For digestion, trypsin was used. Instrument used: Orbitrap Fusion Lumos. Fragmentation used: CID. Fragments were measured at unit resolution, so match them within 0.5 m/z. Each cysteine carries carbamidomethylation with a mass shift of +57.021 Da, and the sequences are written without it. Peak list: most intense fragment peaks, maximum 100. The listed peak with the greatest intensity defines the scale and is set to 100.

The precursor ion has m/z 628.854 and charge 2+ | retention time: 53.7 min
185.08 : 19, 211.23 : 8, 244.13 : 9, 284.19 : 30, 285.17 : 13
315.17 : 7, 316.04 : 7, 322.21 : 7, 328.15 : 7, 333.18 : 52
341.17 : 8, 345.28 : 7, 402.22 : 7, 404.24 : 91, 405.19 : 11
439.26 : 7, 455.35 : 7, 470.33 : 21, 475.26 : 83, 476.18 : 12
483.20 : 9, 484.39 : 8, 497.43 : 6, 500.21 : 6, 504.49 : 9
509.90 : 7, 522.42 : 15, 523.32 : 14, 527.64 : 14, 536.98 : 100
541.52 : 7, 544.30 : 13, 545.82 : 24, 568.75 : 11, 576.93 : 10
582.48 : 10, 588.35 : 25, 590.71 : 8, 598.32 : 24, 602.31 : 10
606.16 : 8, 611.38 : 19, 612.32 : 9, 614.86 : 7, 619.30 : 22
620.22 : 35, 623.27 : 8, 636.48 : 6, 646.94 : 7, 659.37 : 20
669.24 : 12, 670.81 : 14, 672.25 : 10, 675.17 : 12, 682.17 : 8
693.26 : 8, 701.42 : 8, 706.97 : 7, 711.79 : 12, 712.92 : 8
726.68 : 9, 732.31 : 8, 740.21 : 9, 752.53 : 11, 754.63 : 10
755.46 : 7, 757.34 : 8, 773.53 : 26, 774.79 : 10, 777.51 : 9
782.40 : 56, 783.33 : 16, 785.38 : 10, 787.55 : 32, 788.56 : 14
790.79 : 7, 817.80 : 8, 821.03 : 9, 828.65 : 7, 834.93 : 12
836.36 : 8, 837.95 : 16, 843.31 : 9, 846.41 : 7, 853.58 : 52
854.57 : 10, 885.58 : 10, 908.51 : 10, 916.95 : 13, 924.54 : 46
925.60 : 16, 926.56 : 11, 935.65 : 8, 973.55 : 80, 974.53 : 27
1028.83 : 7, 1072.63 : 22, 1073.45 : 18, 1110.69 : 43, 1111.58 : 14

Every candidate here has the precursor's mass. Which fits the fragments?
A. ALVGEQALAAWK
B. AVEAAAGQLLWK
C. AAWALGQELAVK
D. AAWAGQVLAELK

Answer: A, ALVGEQALAAWK. b and y ions matched: 20 for A, 4 for B, 1 for C and 2 for D.

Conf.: 99%
Peaks accounted for: 185.08: b2, 284.19: b3, 315.17: y2-H2O, 333.18: y2, 341.17: b4, 404.24: y3, 405.19: y3 M+1, 470.33: b5, 475.26: y4, 476.18: y4 M+1, 536.98: y10 2+, 588.35: y5, 598.32: b6, 620.22: parent-H2O 2+, 659.37: y6, 782.40: b8, 783.33: b8 M+1, 787.55: y7, 788.56: y7 M+1, 853.58: b9, 854.57: b9 M+1, 924.54: b10, 925.60: b10 M+1, 973.55: y9, 974.53: y9 M+1, 1072.63: y10, 1073.45: y10 M+1, 1110.69: b11, 1111.58: b11 M+1